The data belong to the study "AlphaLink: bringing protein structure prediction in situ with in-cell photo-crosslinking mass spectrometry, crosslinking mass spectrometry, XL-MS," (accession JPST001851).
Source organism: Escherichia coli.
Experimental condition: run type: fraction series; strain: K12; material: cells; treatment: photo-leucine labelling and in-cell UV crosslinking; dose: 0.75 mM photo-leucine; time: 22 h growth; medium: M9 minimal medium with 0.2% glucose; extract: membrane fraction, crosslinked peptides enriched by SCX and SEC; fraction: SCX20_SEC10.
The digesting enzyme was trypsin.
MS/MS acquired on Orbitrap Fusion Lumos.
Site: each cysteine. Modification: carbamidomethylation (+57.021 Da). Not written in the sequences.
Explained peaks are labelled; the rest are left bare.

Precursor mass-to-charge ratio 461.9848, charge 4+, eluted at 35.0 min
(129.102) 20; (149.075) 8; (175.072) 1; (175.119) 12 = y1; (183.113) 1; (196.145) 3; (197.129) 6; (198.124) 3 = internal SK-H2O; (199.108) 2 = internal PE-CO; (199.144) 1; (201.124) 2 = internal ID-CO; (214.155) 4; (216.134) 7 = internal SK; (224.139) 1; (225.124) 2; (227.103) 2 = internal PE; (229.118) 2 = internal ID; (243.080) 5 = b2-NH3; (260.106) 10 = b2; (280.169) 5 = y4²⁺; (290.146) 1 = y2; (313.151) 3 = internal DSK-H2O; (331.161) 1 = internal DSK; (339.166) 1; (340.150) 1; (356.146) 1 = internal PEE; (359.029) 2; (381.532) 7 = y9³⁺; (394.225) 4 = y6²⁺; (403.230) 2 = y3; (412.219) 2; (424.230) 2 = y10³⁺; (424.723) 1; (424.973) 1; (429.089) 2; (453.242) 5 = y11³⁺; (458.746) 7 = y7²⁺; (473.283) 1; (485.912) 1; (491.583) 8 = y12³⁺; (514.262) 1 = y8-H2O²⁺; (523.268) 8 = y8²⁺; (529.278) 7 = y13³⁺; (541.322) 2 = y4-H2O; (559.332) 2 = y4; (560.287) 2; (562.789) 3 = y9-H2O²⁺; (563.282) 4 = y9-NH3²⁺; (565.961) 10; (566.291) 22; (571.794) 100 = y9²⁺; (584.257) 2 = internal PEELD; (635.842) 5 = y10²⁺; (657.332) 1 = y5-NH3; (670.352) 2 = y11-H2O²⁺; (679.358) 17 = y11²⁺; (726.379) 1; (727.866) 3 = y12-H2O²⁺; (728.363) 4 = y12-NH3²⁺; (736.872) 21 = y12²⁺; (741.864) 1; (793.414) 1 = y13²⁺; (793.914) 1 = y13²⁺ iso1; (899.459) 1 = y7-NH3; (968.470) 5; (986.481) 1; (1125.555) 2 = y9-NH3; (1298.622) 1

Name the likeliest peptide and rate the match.
1. MQIDSKPEELDRLDR (0.99)

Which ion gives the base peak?
The peak at m/z 571.794 is y9²⁺: the last 9 residues (PEELDRLDR), charge 2+.

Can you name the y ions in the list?
y1, y2, y3, y4, y6, y7, y8, y9, y10, y11, y12 and y13.

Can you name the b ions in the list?
b2.